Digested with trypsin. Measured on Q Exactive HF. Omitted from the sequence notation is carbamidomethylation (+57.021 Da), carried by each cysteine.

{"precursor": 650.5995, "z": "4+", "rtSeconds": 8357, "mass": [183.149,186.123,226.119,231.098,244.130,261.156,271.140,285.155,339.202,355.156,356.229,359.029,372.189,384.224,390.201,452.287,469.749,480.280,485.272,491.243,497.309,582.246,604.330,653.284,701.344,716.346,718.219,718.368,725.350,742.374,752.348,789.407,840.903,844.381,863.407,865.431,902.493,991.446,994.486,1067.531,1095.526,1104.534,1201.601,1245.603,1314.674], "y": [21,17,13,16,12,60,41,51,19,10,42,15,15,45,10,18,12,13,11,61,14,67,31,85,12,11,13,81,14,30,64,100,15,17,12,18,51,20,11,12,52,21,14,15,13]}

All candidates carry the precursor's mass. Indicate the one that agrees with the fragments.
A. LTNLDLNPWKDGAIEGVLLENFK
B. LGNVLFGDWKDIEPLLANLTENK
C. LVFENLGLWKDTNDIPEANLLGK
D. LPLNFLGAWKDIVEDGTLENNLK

Selected: B, LGNVLFGDWKDIEPLLANLTENK.

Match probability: 0.99
Interpreted peaks: internal-TE = 231.10 | y2-NH3 = 244.13 | y2 = 261.16 | internal-GNV = 271.14 | b3 = 285.16 | a4 = 356.23 | y3-H2O = 372.19 | b4 = 384.22 | y3 = 390.20 | b5-NH3 = 480.28 | y4 = 491.24 | b5 = 497.31 | y5 = 604.33 | y6-NH3 = 701.34 | y6 = 718.37 | y7 = 789.41 | y8 = 902.49